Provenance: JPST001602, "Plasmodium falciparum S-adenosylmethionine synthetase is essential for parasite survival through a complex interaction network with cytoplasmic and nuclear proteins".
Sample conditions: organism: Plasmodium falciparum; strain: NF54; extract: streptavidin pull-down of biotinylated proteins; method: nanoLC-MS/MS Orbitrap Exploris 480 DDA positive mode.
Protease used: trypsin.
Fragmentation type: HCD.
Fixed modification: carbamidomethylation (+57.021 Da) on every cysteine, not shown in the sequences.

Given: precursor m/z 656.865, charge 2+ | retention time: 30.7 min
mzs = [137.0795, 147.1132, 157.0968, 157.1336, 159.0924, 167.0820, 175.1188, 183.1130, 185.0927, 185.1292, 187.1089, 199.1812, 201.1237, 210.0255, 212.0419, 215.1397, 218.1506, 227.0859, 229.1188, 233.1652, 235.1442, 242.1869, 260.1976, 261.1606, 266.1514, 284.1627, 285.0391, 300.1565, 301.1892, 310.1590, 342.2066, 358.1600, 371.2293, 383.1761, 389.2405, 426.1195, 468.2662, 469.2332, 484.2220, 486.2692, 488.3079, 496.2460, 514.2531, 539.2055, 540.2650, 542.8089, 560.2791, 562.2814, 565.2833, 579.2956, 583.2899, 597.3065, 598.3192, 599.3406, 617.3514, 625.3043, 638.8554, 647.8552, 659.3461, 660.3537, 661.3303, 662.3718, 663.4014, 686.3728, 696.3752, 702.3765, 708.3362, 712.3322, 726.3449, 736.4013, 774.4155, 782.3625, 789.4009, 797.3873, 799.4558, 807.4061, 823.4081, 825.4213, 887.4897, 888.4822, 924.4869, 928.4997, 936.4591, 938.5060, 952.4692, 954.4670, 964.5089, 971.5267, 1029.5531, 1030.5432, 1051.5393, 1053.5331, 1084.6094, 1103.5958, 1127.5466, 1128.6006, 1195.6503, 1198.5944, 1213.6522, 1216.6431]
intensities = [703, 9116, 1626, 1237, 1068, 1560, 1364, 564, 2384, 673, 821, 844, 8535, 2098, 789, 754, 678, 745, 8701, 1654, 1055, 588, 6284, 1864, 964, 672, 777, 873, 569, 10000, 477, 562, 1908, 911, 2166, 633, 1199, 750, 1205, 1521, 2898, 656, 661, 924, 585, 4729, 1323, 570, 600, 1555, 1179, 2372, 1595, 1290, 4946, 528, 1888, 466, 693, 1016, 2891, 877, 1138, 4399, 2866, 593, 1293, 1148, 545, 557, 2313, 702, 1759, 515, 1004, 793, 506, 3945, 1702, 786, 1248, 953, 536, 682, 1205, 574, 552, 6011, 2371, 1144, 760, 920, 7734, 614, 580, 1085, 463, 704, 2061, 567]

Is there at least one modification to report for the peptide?
Yes, record biotinylation on K4.

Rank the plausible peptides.
VELK[+226.0776]EVEIK, probable, 90%

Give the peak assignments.
147.11 is y1, 229.12 is b2, 201.12 is a2, 1084.61 is y7, 260.20 is y2, 971.53 is y6, 617.35 is y5, 542.81 is y7++, 825.42 is b5, 488.31 is y4, 696.38 is b4, 597.31 is int. ELK[+226.0776], 389.24 is y3, 1213.65 is y8, 371.23 is y3-H2O, 598.32 is y8-H2O++, 579.30 is int. ELK[+226.0776]-H2O, 486.27 is y6++, 599.34 is y5-H2O, 924.49 is b6, 484.22 is int. K[+226.0776]E, 468.27 is int. LK[+226.0776], 583.29 is int. K[+226.0776]EV, 712.33 is int. K[+226.0776]EVE, 1053.53 is b7, 807.41 is b5-H2O, 565.28 is int. K[+226.0776]EV-H2O, 242.19 is y2-H2O, 358.16 is int. EVE, 342.21 is b3, 647.86 is precursor-H2O++, 1195.65 is y8-H2O

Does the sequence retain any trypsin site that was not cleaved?
Zero missed sites.

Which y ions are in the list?
y1, y2, y3, y4, y5, y6, y7 and y8.

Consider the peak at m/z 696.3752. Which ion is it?
The ion at m/z 696.3752 is b4, corresponding to the first 4 residues (VELK), charge 1+.